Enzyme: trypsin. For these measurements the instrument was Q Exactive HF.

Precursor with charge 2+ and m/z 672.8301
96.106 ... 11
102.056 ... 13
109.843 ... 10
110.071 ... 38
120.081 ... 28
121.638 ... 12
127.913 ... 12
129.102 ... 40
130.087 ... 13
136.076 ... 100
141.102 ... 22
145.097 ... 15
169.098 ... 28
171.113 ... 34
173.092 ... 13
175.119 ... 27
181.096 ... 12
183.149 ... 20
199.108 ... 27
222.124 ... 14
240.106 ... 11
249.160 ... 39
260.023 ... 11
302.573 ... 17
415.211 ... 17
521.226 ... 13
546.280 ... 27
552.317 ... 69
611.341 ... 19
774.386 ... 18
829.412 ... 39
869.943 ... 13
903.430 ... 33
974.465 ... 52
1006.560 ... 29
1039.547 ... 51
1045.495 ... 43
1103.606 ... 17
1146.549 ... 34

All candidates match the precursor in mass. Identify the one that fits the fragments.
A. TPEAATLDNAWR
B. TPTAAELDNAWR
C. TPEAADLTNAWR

B, peptide TPTAAELDNAWR.

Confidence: 99%
Ion assignments: 102.056: immonium E, 171.113: a2, 175.119: y1, 181.096: b2-H2O, 199.108: b2, 415.211: y3-NH3, 546.280: y4, 774.386: y6, 903.430: y7, 974.465: y8, 1045.495: y9, 1146.549: y10